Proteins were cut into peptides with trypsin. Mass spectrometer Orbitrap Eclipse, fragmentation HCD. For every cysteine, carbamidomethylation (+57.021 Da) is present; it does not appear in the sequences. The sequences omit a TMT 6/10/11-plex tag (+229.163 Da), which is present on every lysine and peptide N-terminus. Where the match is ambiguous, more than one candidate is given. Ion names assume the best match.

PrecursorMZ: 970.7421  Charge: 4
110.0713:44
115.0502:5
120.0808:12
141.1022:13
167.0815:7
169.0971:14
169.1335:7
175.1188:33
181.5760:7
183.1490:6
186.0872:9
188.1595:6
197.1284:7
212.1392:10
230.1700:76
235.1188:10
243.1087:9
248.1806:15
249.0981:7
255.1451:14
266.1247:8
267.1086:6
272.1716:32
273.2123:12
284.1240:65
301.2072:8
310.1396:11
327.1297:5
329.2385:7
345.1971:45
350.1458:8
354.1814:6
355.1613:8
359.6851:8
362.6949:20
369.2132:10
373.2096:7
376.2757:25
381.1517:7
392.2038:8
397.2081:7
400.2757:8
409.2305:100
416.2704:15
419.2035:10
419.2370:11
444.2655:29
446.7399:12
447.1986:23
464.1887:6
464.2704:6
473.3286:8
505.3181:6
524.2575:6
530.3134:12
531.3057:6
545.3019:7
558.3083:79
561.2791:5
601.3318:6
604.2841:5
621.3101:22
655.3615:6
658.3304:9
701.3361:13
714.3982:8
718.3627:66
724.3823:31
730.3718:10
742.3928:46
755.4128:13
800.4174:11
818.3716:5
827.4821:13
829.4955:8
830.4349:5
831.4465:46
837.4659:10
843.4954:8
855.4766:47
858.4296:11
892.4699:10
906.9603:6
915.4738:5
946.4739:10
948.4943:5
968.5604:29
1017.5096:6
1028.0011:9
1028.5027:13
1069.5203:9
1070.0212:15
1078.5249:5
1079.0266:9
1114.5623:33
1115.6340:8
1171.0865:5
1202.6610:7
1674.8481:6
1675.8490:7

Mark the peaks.
| m/z | ion |
|---|---|
| 175.1188 | y1 |
| 272.1716 | y2 |
| 409.2305 | y3 |
| 524.2575 | y4 |
| 621.3101 | y5 |
| 718.3627 | y6 |
| 359.6851 | y6++ |
| 831.4465 | y7 |
| 946.4739 | y8 |
| 1017.5096 | y9 |
| 1114.5623 | y10 |
| 345.1971 | b1 |
| 444.2655 | b2 |
| 558.3083 | b3 |
| 655.3615 | b4 |
| 742.3928 | b5 |
| 855.4766 | b6 |
| 968.5604 | b7 |
| 1115.6340 | b8 |
| 1202.6610 | b9 |
| 1674.8481 | b13 |
| 1028.0011 | b16++ |
| 1078.5249 | b17++ |
| 255.1451 | y2-NH3 |
| 392.2038 | y3-NH3 |
| 604.2841 | y5-NH3 |
| 701.3361 | y6-NH3 |
| 724.3823 | b5-H2O |
| 837.4659 | b6-H2O |
| 1069.5203 | b17-H2O++ |
| 1070.0212 | b17-NH3++ |
| 416.2704 | a2 |
| 530.3134 | a3 |
| 714.3982 | a5 |
| 827.4821 | a6 |
| 115.0502 | int GG |
| 141.1022 | int AP-CO |
| 169.0971 | int AP |
| 186.0872 | int GQ |
| 235.1188 | int HP |
| 243.1087 | int GGQ |
| 249.0981 | int EH-H2O |
| 266.1247 | int HQ |
| 267.1086 | int EH |
| 284.1240 | int PAD |
| 310.1396 | int PPD |
| 350.1458 | int PDH |
| 355.1613 | int APAD |
| 381.1517 | int HQD |
| 397.2081 | int PADL |
| 447.1986 | int PPDH |
| 110.0713 | imm H |
| 120.0808 | imm F |
| 230.1700 | tag ion |
| 1028.5027 | b16++ 13C |
| 1079.0266 | b17++ 13C |
| 1675.8490 | b13 13C |

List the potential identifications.
DVNPSILFSSQQEHQDTLALGGQAPADLPPDHPR [almost certain]

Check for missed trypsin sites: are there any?
Missed sites: 0.

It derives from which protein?
Auxilin (Dnajc6, Q80TZ3), residues 410 to 443.